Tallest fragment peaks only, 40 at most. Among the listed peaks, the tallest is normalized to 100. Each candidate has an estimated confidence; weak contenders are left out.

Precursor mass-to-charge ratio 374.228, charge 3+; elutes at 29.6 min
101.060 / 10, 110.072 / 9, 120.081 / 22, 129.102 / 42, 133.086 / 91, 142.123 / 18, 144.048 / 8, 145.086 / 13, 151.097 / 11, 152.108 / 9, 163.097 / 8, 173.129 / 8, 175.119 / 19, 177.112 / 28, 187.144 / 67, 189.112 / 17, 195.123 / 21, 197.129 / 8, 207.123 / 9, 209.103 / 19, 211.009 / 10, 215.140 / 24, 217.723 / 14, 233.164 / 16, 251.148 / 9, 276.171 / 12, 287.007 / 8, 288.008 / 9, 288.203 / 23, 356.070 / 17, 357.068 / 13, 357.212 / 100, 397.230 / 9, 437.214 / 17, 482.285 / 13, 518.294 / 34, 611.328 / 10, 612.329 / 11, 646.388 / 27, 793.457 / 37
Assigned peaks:
Imm-F: 120.08
y(1): 175.12
a(2): 187.14
b(2)-H2O: 197.13
b(2): 215.14
y(2): 288.20
y(6)++: 397.23
y(4): 518.29
y(5): 646.39
y(6): 793.46
Likeliest peptide: LTIFKTELR
Confidence: 99%
Other candidates: none close
Mods: none
Elemental formula: C52H89N13O14
Share of listed intensity explained: 32%
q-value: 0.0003
Protein match: Apolipoprotein B-100 (APOB, P04114)
Protein positions: 4036-4044
Organism: Homo sapiens
Neutral mass: 1119.662 Da
Order not fixed by the main ion series: L1-T2, T6-E7

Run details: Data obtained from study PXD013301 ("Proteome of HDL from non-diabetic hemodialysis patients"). Organism of origin: Homo sapiens. Sample details: material: HDL from plasma; clinical group: hemodialysis, non-diabetic. Digestion: trypsin. Instrument for these spectra: Q Exactive.